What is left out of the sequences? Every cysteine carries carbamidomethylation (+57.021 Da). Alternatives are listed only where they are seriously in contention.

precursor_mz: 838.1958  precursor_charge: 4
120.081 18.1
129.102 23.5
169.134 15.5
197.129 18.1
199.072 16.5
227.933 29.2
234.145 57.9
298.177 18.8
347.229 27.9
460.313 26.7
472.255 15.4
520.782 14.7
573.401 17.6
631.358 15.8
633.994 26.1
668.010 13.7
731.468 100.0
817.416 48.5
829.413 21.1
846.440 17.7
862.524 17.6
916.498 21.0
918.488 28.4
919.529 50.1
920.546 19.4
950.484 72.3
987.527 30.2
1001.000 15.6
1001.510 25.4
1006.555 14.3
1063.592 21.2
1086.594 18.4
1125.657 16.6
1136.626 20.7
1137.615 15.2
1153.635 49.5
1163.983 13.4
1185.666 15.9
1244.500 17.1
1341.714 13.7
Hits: {"QGLYDRLPPLPVTPGM[Oxidation]EGAGVVVAVGEGVGDRK": 0.90}
Error: +1.2 ppm
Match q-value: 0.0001
Protein match: Synaptic vesicle membrane protein VAT-1 homolog (Vat1, Q62465)
Residues: 110-142
Taxon: Mus musculus
Order not fixed by the main ion series: Q1-L7, P11-V12, P14-V21, G26-E27, G28-K33
Peak identities: 129.102 (y1-H2O+), 298.177 (internal PVT), 472.255 (b8++), 520.782 (b9++), 631.358 (y6+), 633.994 (y20+++), 817.416 (y8+), 829.413 (b7-NH3+), 846.440 (b7+), 916.498 (y9+), 918.488 (y20-CH4SO++), 950.484 (y20++), 987.527 (y10+), 1001.000 (y21++), 1001.510 (y21++ 13C), 1086.594 (y11+), 1136.626 (b10-NH3+), 1153.635 (b10+), 1185.666 (y12+)

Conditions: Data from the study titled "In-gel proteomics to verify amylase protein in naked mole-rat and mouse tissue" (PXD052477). Species in the dataset: Mus musculus and Heterocephalus glaber. Conditions of this sample: extract: in-gel tryptic digest. Cleavage enzyme: trypsin. The spectra come from Orbitrap Exploris 480, and fragmentation was by HCD.